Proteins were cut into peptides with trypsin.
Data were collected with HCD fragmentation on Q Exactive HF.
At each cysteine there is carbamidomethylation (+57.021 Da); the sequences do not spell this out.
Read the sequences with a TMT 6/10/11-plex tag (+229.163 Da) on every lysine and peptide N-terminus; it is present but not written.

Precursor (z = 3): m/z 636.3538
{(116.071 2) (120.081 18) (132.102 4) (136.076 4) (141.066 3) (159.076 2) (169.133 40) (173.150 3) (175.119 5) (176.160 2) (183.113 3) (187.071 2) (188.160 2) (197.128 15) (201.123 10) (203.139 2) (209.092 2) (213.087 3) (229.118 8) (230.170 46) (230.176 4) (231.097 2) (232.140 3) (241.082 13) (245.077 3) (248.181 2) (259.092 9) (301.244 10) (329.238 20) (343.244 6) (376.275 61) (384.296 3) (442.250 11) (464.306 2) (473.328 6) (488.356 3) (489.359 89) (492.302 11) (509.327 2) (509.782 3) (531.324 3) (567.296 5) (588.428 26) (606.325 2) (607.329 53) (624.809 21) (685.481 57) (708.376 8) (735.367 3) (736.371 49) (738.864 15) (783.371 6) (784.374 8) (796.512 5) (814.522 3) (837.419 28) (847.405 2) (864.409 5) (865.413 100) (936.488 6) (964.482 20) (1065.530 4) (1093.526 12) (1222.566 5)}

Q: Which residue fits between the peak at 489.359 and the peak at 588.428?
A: The residue matching the gap of 99.069 is valine (V), residue mass 99.068.

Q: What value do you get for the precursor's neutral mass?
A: It is 1906.040 Da, since (m/z − 1.00728) × 3 gives that value.

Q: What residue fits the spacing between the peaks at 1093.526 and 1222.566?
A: gap=129.040; residue=glutamate (E); residue mass=129.043

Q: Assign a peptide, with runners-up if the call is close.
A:
* VYDEEVEEPVLK: very high

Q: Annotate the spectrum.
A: 136.076 = imm. Y, 169.133 = internal PV-CO, 197.128 = internal PV, 201.123 = internal EV-CO, 229.118 = internal EV, 230.170 = cleaved tag, 231.097 = internal EE-CO, 241.082 = internal EE-H2O, 245.077 = internal DE, 259.092 = internal EE, 301.244 = a1, 329.238 = b1, 343.244 = y4++, 376.275 = y1, 464.306 = a2, 489.359 = y2, 492.302 = b2, 588.428 = y3, 607.329 = b3, 685.481 = y4, 708.376 = y10++, 736.371 = b4, 796.512 = y5-H2O, 814.522 = y5, 837.419 = a5, 847.405 = b5-H2O, 865.413 = b5, 936.488 = a6, 964.482 = b6, 1065.530 = a7, 1093.526 = b7, 1222.566 = b8